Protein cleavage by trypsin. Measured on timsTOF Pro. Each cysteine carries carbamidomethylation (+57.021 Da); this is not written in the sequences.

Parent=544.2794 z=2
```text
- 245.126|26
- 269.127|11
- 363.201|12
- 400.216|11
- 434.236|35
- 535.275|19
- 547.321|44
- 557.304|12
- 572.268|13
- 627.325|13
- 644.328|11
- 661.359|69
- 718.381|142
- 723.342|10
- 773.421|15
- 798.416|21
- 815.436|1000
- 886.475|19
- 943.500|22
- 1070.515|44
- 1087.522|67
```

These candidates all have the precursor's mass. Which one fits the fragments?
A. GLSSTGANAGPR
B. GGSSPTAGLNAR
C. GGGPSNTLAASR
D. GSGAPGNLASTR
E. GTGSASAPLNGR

Answer: D
b and y ions matched to peaks: 0 for A, 1 for B, 1 for C, 8 for D and 0 for E.

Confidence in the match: firm, 99%
Fragment matches:
363.201  y3
434.236  y4
547.321  y5
661.359  y6
718.381  y7
815.436  y8
886.475  y9
943.500  y10
644.328  y6-NH3
798.416  y8-NH3
535.275  precursor-H2O 2+
269.127  internal PGN